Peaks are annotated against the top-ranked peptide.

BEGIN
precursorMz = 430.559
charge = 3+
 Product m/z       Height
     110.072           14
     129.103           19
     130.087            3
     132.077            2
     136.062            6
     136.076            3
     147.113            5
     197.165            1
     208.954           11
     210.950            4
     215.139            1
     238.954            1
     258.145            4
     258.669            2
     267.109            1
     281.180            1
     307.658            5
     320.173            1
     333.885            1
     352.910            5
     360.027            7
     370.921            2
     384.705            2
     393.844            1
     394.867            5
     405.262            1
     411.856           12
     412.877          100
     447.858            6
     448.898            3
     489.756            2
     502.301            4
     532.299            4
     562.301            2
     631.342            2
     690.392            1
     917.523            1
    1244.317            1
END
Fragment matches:
- imm(H), 110.072
- y1-H2O, 129.103
- y1-NH3, 130.087
- y1, 147.113
- y2-NH3, 258.145
- b5-H3PO4(2+), 281.180
- y5-NH3(2+), 307.658
- y6(2+), 384.705
- y4, 502.301
- y9-H3PO4(2+), 532.299
- y5, 631.342
- b6-H3PO4, 690.392
- b8-H3PO4, 917.523
Top candidate: KLS(ph)LHEINQK (confidence 0.99)
Explained intensity: 26%
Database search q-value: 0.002
Residues whose order the peaks leave open: K1-L4, I7-Q9

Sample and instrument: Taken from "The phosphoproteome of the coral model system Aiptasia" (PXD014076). The sample was prepared from Exaiptasia diaphana. Sample conditions: material: whole anemones; extract: TiO2 phosphopeptide enrichment after high pH fractionation. The proteins underwent trypsin digestion. Processing: isotope clusters collapsed and converted to charge 1; other peaks left as measured.